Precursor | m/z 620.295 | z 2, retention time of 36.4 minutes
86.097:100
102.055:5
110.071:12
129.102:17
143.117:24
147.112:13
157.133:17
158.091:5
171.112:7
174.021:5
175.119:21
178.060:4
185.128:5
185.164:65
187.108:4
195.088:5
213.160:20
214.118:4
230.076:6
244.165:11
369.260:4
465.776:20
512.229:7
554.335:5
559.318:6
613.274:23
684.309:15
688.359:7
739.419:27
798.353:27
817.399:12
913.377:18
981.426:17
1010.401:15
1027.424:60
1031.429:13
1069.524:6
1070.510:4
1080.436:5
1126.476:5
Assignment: IVNDNATYC[Propionamide]R - 75%
Neutral mass: 1238.575 Da
Interpreted peaks: y1 at 175.119 | y3 at 512.229 | y4 at 613.274 | y5 at 684.309 | y6 at 798.353 | y7 at 913.377 | y8 at 1027.424 | y9 at 1126.476 | b2 at 213.160 | y1-NH3 at 158.091 | y8-NH3 at 1010.401 | a2 at 185.164 | internal-VN at 214.118 | internal-ND at 230.076 | imm(L/I) at 86.097

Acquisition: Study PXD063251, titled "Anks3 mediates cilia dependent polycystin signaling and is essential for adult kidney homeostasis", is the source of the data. The sample under study is from Mus musculus. The sample: strain: Pkd1 flox/flox; Pax8rtTA; TetOCre; material: primary kidney cell culture; extract: anti-Anks3 immunoprecipitate, 75 kDa gel band. Proteins were cut into peptides with trypsin. What were the spectra measured on? Q Exactive Plus.